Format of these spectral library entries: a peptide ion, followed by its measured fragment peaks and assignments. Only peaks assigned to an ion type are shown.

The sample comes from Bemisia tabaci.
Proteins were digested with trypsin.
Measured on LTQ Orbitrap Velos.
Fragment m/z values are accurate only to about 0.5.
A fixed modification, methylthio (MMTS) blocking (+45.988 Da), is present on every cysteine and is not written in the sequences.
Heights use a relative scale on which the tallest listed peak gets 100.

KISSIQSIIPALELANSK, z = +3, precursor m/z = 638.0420
[
* 471.92 -> 100.00 y9^2
* 942.44 -> 85.50 y9
* 783.20 -> 43.82 b15^2
* 970.48 -> 41.67 b9
* 485.97 -> 37.35 b9^2
* 857.47 -> 33.03 b8
* 943.42 -> 31.79 y9 isotope
* 774.40 -> 20.58 y7
* 528.39 -> 16.08 y10^2
* 626.22 -> 16.03 b12^2
* 747.59 -> 14.93 b14^2
* 971.49 -> 14.70 b9 isotope
* 858.50 -> 13.81 b8 isotope
* 429.53 -> 12.03 b8^2
* 661.45 -> 9.72 y6
* 726.36 -> 8.33 b7-H2O
* 1055.55 -> 8.22 y10
* 692.60 -> 7.64 y13^2
* 532.37 -> 6.09 y5
* 690.95 -> 6.02 b13^2
* 775.25 -> 3.93 y7 isotope
* 744.47 -> 2.98 b7
* 662.32 -> 2.78 y6 isotope
]
Conf.: confident

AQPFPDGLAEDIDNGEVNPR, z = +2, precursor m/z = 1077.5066
[
* 978.12 -> 100.00 y18^2
* 856.05 -> 20.65 y16^2
* 1710.58 -> 10.85 y16
* 1711.56 -> 9.91 y16 isotope
* 1328.42 -> 6.43 y12
* 1498.51 -> 6.37 y14
* 785.32 -> 6.29 y7
* 1499.57 -> 4.99 y14 isotope
* 1257.45 -> 4.46 y11
* 1329.42 -> 4.31 y12 isotope
* 1128.33 -> 4.06 y10
* 1013.35 -> 4.06 y9
* 900.31 -> 3.98 y8
* 1954.58 -> 2.45 y18
* 1955.68 -> 2.43 y18 isotope
* 671.33 -> 2.20 y6
* 1254.51 -> 2.16 b12
* 786.40 -> 2.10 y7 isotope
* 1129.44 -> 2.10 y10 isotope
* 1258.36 -> 1.97 y11 isotope
* 1014.35 -> 1.90 y9 isotope
* 1369.52 -> 1.65 b13
* 1669.56 -> 1.48 b16
* 1026.35 -> 1.38 b10
* 901.34 -> 1.23 y8 isotope
* 1370.40 -> 1.09 b13 isotope
* 1255.41 -> 1.05 b12 isotope
* 672.34 -> 1.04 y6 isotope
]
Conf.: confident

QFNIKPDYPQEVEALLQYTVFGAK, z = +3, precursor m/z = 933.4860
[
* 913.46 -> 100.00 y8
* 785.40 -> 88.18 y7
* 1026.49 -> 72.71 y9
* 1007.69 -> 69.38 b17^2
* 887.13 -> 65.72 b15^2
* 830.61 -> 51.61 b14^2
* 914.48 -> 46.56 y8 isotope
* 622.31 -> 42.31 y6
* 1089.14 -> 41.06 b18^2
* 1027.54 -> 39.58 y9 isotope
* 1263.11 -> 39.21 b21^2
* 1139.50 -> 36.60 y10 or b19^2
* 786.44 -> 31.69 y7 isotope
* 1180.29 -> 26.42 b20-H2O^2
* 521.30 -> 25.46 y5
* 422.41 -> 24.35 b7^2 or y4
* 1291.65 -> 20.53 b22^2
* 1262.30 -> 20.39 y22^2
* 730.33 -> 18.12 b12^2
* 623.42 -> 16.00 y6 isotope
* 631.40 -> 14.97 b5
* 943.66 -> 14.90 b16^2
* 1210.65 -> 14.62 y11
* 1006.43 -> 13.76 b8
* 978.60 -> 13.59 y17^2
* 1339.66 -> 12.41 y12
* 1340.56 -> 11.25 y12 isotope
* 794.76 -> 10.80 b13^2
]
Conf.: confident